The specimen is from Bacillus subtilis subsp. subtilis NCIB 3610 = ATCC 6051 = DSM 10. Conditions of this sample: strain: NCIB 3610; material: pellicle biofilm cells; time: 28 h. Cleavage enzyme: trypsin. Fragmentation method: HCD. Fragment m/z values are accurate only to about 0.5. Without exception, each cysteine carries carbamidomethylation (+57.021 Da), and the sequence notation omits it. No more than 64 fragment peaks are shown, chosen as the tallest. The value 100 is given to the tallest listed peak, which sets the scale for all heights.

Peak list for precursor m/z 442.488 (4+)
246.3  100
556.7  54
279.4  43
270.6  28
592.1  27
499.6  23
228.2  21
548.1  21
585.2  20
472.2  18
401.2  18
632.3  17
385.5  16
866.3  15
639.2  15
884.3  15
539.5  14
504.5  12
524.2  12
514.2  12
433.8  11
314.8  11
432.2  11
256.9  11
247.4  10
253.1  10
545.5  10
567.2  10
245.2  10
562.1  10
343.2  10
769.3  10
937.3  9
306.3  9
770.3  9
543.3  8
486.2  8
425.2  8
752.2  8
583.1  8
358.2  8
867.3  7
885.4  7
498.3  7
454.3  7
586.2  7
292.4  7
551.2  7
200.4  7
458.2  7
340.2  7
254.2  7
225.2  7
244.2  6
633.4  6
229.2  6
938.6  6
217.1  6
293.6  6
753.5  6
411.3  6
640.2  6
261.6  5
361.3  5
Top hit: VKDELANIDHSIADVK
Confidence in the match: 99%
Other candidates: none found
Modifications: none
Elemental formula: C76H127N21O27
Calculated mass: 1765.9210 Da
Intensity explained: 48%
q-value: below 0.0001
Species: Bacillus subtilis
Precursor neutral mass: 1765.923 Da
Order taken from the database: V1-K2, A6-I8, V15-K16
Matched peaks: 246.3: y2; 556.7: y10^2 or y15^3; 592.1: y11^2; 499.6: y9^2 or b9^2; 228.2: b2 or y2-H2O; 585.2: b5; 472.2: b4; 632.3: y6; 385.5: y7^2 or b7^2; 884.3: y8; 514.2: y14^3; 432.2: y4; 545.5: y5; 567.2: b5-H2O; 343.2: b3; 769.3: y7; 885.4: y8+i; 454.3: b4-H2O; 586.2: b5+i; 633.4: y6+i; 361.3: y3